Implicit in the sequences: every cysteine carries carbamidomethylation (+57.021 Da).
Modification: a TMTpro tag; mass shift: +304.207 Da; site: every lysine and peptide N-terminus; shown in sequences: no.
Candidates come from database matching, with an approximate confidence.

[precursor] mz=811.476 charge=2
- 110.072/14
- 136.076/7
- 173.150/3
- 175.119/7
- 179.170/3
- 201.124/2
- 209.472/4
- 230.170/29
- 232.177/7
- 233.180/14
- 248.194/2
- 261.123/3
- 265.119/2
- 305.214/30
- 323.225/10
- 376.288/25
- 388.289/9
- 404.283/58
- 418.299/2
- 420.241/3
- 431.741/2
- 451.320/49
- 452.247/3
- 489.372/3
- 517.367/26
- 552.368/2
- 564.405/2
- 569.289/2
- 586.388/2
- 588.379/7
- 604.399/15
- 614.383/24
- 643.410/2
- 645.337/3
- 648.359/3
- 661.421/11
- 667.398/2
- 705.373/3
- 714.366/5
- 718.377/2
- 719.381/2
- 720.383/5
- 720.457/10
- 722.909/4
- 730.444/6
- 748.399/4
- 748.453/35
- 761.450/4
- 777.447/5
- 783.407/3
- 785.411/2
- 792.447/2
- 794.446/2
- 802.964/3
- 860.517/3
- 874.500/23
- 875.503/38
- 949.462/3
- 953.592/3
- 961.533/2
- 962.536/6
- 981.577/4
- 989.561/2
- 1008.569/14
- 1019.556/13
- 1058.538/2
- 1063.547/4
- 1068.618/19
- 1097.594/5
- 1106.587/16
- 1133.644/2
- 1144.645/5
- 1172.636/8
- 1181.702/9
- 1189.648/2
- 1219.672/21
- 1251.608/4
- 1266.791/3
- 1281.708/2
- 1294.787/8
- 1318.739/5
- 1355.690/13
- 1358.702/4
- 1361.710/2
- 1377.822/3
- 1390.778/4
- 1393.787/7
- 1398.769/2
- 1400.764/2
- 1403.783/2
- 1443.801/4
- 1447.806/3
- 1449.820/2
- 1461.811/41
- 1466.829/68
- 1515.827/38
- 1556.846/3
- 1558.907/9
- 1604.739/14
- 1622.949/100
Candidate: VLSGSPYYK - 99%
Modifications: only the fixed ones | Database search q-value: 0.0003 | Taxon: Python bivittatus | Neutral mass: 1620.937 Da | Residues whose order the peaks leave open: none
Peak assignments: 136.08 = imm(Y) | 305.21 = cleaved tag | 376.29 = a1 | 404.28 = b1 | 451.32 = y1 | 489.37 = a2 | 517.37 = b2 | 586.39 = b3-18 | 604.40 = b3 | 614.38 = y2 | 643.41 = b4-18 | 661.42 = b4 | 720.46 = a5 | 730.44 = b5-18 | 748.45 = b5 | 777.45 = y3 | 802.96 = p-17^2 | 874.50 = y4 | 961.53 = y5 | 1008.57 = b7

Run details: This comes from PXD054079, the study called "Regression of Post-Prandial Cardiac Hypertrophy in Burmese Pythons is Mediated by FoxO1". Organism of origin: Python bivittatus. Sample details: material: heart ventricle tissue; mixed: pooled feeding timepoints (TMT multiplex). Digestion: trypsin. The mass spectrometer used for acquisition was Q Exactive HF-X. Note that fragments of known charge are reported as if singly charged.